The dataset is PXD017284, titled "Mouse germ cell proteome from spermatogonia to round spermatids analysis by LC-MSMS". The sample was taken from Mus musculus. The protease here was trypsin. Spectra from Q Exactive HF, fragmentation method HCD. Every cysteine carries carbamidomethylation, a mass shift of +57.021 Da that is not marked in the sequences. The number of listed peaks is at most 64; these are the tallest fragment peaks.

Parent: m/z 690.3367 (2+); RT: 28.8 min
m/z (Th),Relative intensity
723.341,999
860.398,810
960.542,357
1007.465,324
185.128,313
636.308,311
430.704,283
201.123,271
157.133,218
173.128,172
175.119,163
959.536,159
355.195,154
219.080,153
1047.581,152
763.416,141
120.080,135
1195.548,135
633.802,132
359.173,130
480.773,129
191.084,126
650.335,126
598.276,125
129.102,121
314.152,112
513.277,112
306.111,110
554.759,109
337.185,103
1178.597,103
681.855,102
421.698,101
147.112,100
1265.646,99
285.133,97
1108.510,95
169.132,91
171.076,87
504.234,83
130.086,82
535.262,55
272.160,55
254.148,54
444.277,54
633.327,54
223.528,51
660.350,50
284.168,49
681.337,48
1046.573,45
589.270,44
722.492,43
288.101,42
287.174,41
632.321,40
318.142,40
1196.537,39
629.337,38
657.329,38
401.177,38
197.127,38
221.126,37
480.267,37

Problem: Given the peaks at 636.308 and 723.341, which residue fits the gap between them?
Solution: gap=87.033; residue=serine (S); residue mass=87.032

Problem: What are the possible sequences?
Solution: LASTFHSTSCLR [99%]

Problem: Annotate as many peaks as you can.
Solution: 120.080 = F immonium, 157.133 = a2, 175.119 = y1, 185.128 = b2, 254.148 = b3-H2O, 272.160 = b3, 285.133 = FH internal, 355.195 = b4-H2O, 421.698 = y7-H2O++, 430.704 = y7++, 504.234 = y8++, 535.262 = y4, 554.759 = y9++, 589.270 = y10-H2O++, 598.276 = y10++, 629.337 = a6, 633.802 = y11++, 636.308 = y5, 657.329 = b6, 681.337 = prec-H2O++, 723.341 = y6, 860.398 = y7, 1007.465 = y8, 1108.510 = y9, 1195.548 = y10
Looks chimeric with: ISMSPVLHTQHK, 2+, precursor 689.36. Ions: 147.112 = y1, 201.123 = b2, 284.168 = y2, 513.277 = y4, 650.335 = y5, 763.416 = y6, 959.536 = y8, 1046.573 = y9